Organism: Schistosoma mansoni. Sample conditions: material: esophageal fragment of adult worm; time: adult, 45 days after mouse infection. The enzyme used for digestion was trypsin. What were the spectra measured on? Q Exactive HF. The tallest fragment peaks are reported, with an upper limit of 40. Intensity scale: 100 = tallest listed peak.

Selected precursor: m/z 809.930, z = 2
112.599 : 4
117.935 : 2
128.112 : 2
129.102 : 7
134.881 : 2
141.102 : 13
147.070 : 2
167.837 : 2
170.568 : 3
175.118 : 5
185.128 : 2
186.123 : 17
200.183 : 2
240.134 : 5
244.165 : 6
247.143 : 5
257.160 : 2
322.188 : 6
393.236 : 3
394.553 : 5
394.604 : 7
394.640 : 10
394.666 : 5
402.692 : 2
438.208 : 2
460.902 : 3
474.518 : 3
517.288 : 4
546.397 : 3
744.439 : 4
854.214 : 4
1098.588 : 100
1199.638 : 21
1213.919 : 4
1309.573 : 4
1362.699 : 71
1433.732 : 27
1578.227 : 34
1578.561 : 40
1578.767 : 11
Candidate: [Carbamidomethyl]-KAYTPQENALATVR
Confidence: doubtful, 35%
Lower-ranked matches: anything else (leaning, 65%)
Observed mass: 1617.845 Da
Fragment annotation:
y1 175.118
y7 744.439
y10 1098.588
y11 1199.638
y12 1362.699
y13 1433.732
b1 186.123
b2 257.160
b2-NH3 240.134
internal AL 185.128